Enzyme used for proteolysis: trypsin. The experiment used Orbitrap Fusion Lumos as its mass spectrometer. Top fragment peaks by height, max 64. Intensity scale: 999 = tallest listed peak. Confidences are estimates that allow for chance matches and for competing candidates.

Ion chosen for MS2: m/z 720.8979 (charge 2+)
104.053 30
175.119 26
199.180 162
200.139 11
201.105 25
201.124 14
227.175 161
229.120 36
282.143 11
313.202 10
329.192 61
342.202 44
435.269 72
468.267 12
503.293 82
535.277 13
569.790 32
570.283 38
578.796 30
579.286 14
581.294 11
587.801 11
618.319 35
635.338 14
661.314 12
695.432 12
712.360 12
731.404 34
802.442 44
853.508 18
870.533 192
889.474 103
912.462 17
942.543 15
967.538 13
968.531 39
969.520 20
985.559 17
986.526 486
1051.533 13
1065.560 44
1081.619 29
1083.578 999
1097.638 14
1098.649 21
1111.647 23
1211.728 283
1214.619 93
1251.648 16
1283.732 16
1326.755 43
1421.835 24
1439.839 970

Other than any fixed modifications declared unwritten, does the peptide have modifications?
None.

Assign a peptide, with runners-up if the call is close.
#1 IIMPPSALDQLSR (prob. 99%)

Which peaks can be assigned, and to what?
175.119: y1 +R, 503.293: y4 +QLS, 618.319: y5 +D, 731.404: y6 +L, 802.442: y7 +A, 889.474: y8 +S, 986.526: y9 +P, 1083.578: y10 +P, 1214.619: y11 +M, 227.175: b2 +II, 1065.560: y10-H2O, 199.180: a2, 201.124: internal LS, 229.120: internal LD, 282.143: internal PPS, 581.294: internal PPSALD, 104.053: imm(M)

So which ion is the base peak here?
The m/z 1083.578 peak is y10, meaning the last 10 residues (PPSALDQLSR), charge 1+.